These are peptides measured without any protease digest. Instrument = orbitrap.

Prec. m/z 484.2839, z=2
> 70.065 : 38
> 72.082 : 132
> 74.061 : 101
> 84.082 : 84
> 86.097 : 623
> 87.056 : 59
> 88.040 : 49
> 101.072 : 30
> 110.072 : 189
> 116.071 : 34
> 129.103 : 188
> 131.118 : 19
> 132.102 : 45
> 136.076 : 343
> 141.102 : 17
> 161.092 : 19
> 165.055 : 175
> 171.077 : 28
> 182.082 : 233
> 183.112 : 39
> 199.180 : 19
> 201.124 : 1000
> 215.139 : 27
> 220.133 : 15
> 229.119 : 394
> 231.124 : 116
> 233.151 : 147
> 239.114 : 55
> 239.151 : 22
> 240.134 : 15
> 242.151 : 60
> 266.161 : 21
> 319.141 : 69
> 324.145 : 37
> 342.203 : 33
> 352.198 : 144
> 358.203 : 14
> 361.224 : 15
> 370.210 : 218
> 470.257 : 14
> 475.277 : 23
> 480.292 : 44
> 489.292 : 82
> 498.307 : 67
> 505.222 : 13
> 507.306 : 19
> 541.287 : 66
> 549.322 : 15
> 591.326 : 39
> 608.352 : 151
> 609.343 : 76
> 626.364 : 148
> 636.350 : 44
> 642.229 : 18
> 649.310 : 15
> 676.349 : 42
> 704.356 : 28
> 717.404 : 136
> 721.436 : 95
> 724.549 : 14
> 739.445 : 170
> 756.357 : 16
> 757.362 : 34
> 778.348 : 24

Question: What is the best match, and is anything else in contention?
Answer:
1) DLLQKHTL 0.99

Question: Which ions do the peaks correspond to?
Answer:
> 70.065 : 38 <?>
> 72.082 : 132 <?>
> 74.061 : 101 <T immonium>
> 84.082 : 84 <K-NH3 immonium>
> 86.097 : 623 <L/I immonium>
> 87.056 : 59 <?>
> 88.040 : 49 <a1>
> 101.072 : 30 <Q immonium>
> 110.072 : 189 <H immonium>
> 116.071 : 34 <?>
> 129.103 : 188 <?>
> 131.118 : 19 <?>
> 132.102 : 45 <y1>
> 136.076 : 343 <?>
> 141.102 : 17 <?>
> 161.092 : 19 <?>
> 165.055 : 175 <?>
> 171.077 : 28 <?>
> 182.082 : 233 <?>
> 183.112 : 39 <?>
> 199.180 : 19 <?>
> 201.124 : 1000 <a2>
> 215.139 : 27 <y2-H2O>
> 220.133 : 15 <?>
> 229.119 : 394 <b2>
> 231.124 : 116 <?>
> 233.151 : 147 <y2>
> 239.114 : 55 <HT internal>
> 239.151 : 22 <?>
> 240.134 : 15 <?>
> 242.151 : 60 <LQ internal>
> 266.161 : 21 <KH internal>
> 319.141 : 69 <?>
> 324.145 : 37 <?>
> 342.203 : 33 <b3>
> 352.198 : 144 <y3-H2O>
> 358.203 : 14 <?>
> 361.224 : 15 <y6-H2O^2>
> 370.210 : 218 <y3>
> 470.257 : 14 <b4>
> 475.277 : 23 <parent-H2O^2>
> 480.292 : 44 <y4-H2O>
> 489.292 : 82 <?>
> 498.307 : 67 <y4>
> 505.222 : 13 <?>
> 507.306 : 19 <LQKH internal>
> 541.287 : 66 <?>
> 549.322 : 15 <?>
> 591.326 : 39 <?>
> 608.352 : 151 <y5-H2O>
> 609.343 : 76 <y5-NH3>
> 626.364 : 148 <y5>
> 636.350 : 44 <?>
> 642.229 : 18 <?>
> 649.310 : 15 <?>
> 676.349 : 42 <?>
> 704.356 : 28 <?>
> 717.404 : 136 <b6-H2O>
> 721.436 : 95 <y6-H2O>
> 724.549 : 14 <?>
> 739.445 : 170 <y6>
> 756.357 : 16 <?>
> 757.362 : 34 <?>
> 778.348 : 24 <?>

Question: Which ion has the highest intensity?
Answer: m/z 201.124 is labelled a2, which refers to the first 2 residues (DL), charge 1+, minus CO.

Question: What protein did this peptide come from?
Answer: Spectrin beta chain, non-erythrocytic 1 (SPTBN1, Q01082), residues 565 to 572.

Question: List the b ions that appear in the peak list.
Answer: b2, b3 and b4.